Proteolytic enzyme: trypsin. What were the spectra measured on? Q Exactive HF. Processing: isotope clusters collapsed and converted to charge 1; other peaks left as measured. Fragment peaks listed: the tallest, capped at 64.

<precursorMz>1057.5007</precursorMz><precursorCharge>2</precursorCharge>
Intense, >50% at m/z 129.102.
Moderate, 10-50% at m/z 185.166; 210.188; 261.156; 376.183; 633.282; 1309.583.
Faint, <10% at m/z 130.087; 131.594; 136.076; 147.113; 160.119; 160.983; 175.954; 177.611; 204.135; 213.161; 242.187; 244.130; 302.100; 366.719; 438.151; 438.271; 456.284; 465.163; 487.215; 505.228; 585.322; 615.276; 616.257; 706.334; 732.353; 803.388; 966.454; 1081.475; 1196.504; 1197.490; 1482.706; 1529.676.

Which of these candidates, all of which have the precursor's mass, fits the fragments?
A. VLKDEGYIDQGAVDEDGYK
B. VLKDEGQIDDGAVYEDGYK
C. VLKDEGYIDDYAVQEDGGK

Selected: C, VLKDEGYIDDYAVQEDGGK.

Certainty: almost certain
Ions assigned: 147.113 y1, 204.135 y2, 261.156 y3, 376.183 y4, 505.228 y5, 633.282 y6, 732.353 y7, 803.388 y8, 966.454 y9, 1081.475 y10, 1196.504 y11, 1309.583 y12, 1529.676 y14, 213.161 b2, 456.284 b4, 585.322 b5, 129.102 y1-H2O, 130.087 y1-NH3, 244.130 y3-NH3, 487.215 y5-H2O, 615.276 y6-H2O, 616.257 y6-NH3, 438.271 b4-H2O, 185.166 a2, 242.187 internal LK, 302.100 internal DEG, 465.163 internal DEGY, 136.076 immonium Y